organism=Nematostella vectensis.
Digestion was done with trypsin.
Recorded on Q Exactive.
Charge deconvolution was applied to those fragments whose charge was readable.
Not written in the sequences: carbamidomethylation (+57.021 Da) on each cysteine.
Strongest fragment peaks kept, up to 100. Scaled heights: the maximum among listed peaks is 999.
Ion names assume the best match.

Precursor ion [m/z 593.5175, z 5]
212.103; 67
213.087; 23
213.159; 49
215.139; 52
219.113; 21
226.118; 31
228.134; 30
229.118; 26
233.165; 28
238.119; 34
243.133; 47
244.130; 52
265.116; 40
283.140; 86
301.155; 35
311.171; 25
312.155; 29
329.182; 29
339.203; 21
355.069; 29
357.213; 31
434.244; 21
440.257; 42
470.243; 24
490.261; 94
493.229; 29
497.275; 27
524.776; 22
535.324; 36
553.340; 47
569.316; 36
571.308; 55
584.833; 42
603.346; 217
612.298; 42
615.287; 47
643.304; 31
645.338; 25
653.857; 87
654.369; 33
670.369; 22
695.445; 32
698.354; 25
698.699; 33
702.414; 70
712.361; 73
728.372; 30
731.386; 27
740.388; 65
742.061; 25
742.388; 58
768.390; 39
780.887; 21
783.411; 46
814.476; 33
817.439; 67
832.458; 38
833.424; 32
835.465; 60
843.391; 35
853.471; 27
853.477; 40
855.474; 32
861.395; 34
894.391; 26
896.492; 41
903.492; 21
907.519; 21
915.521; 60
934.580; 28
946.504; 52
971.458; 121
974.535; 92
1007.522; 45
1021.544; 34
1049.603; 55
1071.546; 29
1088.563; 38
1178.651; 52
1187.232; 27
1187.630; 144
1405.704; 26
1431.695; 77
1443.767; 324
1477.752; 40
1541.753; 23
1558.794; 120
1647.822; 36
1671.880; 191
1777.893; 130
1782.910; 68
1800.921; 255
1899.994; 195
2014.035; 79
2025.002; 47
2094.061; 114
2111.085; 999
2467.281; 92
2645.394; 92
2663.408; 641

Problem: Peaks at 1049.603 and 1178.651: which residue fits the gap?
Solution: For a gap of 129.048, the match is glutamate (E), with residue mass 129.043.

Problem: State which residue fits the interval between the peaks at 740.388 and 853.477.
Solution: The match is leucine or isoleucine (L/I): gap 113.089, residue mass 113.084.

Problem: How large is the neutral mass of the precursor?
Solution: 2962.551 Da, i.e. (m/z − 1.00728) × 5.

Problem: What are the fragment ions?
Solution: 934.580 (y7); 1049.603 (y8); 1178.651 (y9); 653.857 (y10²⁺); 1443.767 (y11); 1558.794 (y12); 1671.880 (y13); 1800.921 (y14); 1899.994 (y15); 2014.035 (y16); 1007.522 (y16²⁺); 2111.085 (y17); 742.061 (y18³⁺); 2467.281 (y20); 2663.408 (y22); 497.275 (b5); 612.298 (b6); 740.388 (b7); 853.477 (b8); 1782.910 (y14-H2O); 2094.061 (y17-NH3); 2645.394 (y22-H2O); 283.140 (b3-H2O); 835.465 (b8-H2O); 212.103 (PN internal); 215.139 (LT internal); 229.118 (VE internal); 243.133 (EL internal); 244.130 (DK internal); 311.171 (PNV internal); 312.155 (PVD internal); 357.213 (DKL internal)

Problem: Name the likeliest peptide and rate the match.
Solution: DGKPVDKLPNVELDHQEDRYILTIR
Posterior probability: 0.99

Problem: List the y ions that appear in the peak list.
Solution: y7, y8, y9, y10, y11, y12, y13, y14, y15, y16, y17, y18, y20 and y22.